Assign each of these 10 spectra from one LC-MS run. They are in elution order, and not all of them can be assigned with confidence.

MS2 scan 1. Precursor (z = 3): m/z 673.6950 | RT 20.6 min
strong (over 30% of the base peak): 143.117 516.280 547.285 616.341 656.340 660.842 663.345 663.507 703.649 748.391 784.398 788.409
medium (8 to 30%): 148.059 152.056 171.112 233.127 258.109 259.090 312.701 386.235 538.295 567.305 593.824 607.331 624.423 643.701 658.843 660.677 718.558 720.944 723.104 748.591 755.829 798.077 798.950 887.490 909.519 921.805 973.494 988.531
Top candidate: RKNPKFMETVAEKALQE (strong)
Measured neutral mass: 2018.063 Da
Peaks accounted for: 148.06 (y1), 788.41 (y7), 887.49 (y8), 988.53 (y9), 312.70 (b5 2+), 386.24 (b6 2+), 516.28 (b8 2+), 616.34 (b10 2+), 258.11 (y2-H2O), 259.09 (y2-NH3), 607.33 (b10-H2O 2+)

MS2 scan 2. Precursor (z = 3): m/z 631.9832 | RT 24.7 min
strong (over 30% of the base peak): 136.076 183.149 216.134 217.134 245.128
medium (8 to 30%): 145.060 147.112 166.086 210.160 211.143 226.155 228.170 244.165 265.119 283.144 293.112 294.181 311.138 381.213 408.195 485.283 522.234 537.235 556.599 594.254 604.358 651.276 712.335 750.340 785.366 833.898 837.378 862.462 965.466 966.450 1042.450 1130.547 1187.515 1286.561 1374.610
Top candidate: KVPFYEPSHAEEVSKF (strong)
Measured neutral mass: 1892.928 Da
Peaks accounted for: 166.09 (y1), 294.18 (y2), 381.21 (y3), 1130.55 (y10), 785.37 (y13 2+), 833.90 (y14 2+), 228.17 (b2), 210.16 (b2-H2O), 211.14 (b2-NH3), 408.20 (int(PFY)), 522.23 (int(PSHAE)), 537.24 (int(PFYE)), 651.28 (int(PSHAEE)), 136.08 (imm. Y)

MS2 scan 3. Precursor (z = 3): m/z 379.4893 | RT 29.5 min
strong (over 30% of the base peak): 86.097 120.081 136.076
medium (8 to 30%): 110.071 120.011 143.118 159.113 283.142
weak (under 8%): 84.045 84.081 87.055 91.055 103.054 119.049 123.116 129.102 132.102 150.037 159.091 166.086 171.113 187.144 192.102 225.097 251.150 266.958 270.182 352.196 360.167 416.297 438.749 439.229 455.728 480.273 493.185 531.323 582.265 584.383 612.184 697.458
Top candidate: no reliable match
Measured neutral mass: 1135.446 Da

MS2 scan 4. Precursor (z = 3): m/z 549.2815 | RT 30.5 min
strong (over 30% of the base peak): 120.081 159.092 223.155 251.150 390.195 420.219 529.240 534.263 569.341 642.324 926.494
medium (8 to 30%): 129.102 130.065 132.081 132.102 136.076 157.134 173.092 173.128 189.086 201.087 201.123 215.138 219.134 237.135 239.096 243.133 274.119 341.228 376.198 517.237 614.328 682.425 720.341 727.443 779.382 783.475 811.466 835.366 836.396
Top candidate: ALRVELEDWNGRTS (very strong)
Measured neutral mass: 1644.823 Da
Peaks accounted for: 420.22 (y4), 534.26 (y5), 720.34 (y6), 835.37 (y7), 341.23 (b3), 569.34 (b5), 682.43 (b6), 811.47 (b7), 926.49 (b8), 642.32 (b11 2+), 189.09 (y2-H2O), 517.24 (y5-NH3), 779.38 (y13-NH3 2+), 157.13 (a2), 783.48 (a7), 215.14 (int(EL-CO)), 243.13 (int(EL)), 159.09 (imm. W)

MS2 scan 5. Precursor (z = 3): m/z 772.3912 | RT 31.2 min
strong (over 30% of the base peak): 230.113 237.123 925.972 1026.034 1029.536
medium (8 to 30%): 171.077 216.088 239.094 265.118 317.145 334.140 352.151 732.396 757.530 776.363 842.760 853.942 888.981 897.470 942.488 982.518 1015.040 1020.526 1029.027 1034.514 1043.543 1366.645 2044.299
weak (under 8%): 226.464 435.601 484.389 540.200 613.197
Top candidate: TYSLGSALRPSTSRSLYASSPGG (strong)
Measured neutral mass: 2314.152 Da
Peaks accounted for: 230.11 (y3), 317.15 (y4), 1366.65 (y14), 853.94 (y17 2+), 897.47 (y18 2+), 925.97 (y19 2+), 982.52 (y20 2+), 1026.03 (y21 2+), 265.12 (b2), 352.15 (b3), 1043.54 (b20 2+), 334.14 (b3-H2O), 1029.54 (b10-NH3), 1034.51 (b20-H2O 2+), 237.12 (a2)

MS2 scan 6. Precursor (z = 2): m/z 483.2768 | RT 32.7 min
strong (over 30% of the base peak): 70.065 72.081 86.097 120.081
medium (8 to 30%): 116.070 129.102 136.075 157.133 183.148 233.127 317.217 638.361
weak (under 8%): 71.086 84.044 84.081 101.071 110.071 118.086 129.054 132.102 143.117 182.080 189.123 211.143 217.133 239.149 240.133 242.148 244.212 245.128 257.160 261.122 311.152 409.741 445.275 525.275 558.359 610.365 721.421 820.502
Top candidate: FPYIQKGL (very strong)
Measured neutral mass: 964.539 Da
Peaks accounted for: 132.10 (y1), 189.12 (y2), 317.22 (y3), 445.28 (y4), 558.36 (y5), 721.42 (y6), 409.74 (y7 2+), 245.13 (b2), 217.13 (a2), 233.13 (int(PY-CO)), 242.15 (int(IQ)), 257.16 (int(QK)), 261.12 (int(PY)), 70.07 (imm. P), 84.04 (imm. Q-NH3), 84.08 (imm. K-NH3), 86.10 (imm. L/I), 101.07 (imm. Q), 120.08 (imm. F), 136.08 (imm. Y)

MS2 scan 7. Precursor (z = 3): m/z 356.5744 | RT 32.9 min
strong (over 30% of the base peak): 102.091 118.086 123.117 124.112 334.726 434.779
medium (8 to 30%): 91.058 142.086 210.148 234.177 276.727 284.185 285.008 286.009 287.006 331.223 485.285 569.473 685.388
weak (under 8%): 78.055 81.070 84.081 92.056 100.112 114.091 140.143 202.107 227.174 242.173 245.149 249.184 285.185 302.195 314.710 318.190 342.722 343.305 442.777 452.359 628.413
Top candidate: none found
Measured neutral mass: 1066.701 Da

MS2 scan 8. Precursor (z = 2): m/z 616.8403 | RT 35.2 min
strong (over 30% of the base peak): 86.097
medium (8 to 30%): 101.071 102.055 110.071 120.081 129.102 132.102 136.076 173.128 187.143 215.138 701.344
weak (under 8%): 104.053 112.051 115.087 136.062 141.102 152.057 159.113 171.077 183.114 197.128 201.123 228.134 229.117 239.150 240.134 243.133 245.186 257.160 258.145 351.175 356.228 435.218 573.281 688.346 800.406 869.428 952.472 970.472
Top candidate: KEDTVQVSTLL (strong)
Measured neutral mass: 1231.666 Da
Peaks accounted for: 132.10 (y1), 245.19 (y2), 258.15 (b2), 573.28 (b5), 701.34 (b6), 351.18 (b6 2+), 800.41 (b7), 240.13 (b2-H2O), 869.43 (b8-H2O), 435.22 (b8-H2O 2+), 970.47 (b9-H2O), 173.13 (int(TV-CO)), 183.11 (int(TV-H2O)), 187.14 (int(TL-CO)), 197.13 (int(TL-H2O)), 201.12 (int(TV)), 215.14 (int(TL)), 228.13 (int(VQ)), 86.10 (imm. L/I), 101.07 (imm. Q), 102.06 (imm. E)

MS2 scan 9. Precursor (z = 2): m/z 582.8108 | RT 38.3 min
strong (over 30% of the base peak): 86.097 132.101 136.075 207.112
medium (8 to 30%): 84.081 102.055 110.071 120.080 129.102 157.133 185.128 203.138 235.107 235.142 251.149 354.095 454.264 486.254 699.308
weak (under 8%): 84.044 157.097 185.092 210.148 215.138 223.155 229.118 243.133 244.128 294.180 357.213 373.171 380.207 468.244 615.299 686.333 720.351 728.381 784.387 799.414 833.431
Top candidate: AYIDKEIEAL (strong)
Measured neutral mass: 1163.607 Da
Peaks accounted for: 132.10 (y1), 203.14 (y2), 235.11 (b2), 720.35 (b6), 833.43 (b7), 185.13 (y2-H2O), 799.41 (y7-H2O), 207.11 (a2), 215.14 (int(EI-CO)), 229.12 (int(ID)), 243.13 (int(EI)), 244.13 (int(DK)), 357.21 (int(IDK)), 373.17 (int(DKE)), 486.25 (int(IDKE)), 84.04 (imm. E-H2O), 84.08 (imm. K-NH3), 86.10 (imm. L/I), 102.06 (imm. E), 136.08 (imm. Y)

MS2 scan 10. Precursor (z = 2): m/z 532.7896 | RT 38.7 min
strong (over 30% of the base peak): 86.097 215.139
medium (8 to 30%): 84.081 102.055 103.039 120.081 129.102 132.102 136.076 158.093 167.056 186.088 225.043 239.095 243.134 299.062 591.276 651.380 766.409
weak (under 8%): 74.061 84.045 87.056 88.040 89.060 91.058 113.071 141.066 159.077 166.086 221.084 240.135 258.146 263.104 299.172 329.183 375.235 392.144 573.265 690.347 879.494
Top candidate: NALDYIRTV (very strong)
Measured neutral mass: 1063.565 Da
Peaks accounted for: 375.24 (y3), 651.38 (y5), 766.41 (y6), 879.49 (y7), 186.09 (b2), 299.17 (b3), 690.35 (b6), 87.06 (a1), 158.09 (a2), 74.06 (imm. T), 86.10 (imm. L/I), 88.04 (imm. D), 136.08 (imm. Y)

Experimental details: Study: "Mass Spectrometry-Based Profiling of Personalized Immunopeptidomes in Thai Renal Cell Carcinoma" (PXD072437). The sample was taken from Homo sapiens. Immunopeptidomes of renal cell carcinoma tumours from 13 patients were profiled to find tumour-specific HLA class I ligands and neoantigens. Patient exome sequencing gave personalised protein databases. Peptides were identified by database search and de novo sequencing, and each tumour's peptides were fractionated and run as a fraction series. Conditions of this sample: material: kidney tumour tissue; clinical group: renal cell carcinoma; extract: HLA class I immunopeptides (W6/32 immunoprecipitation); fraction: 4. The samples were not digested with a protease. Measurements were performed with Q Exactive HF as the instrument.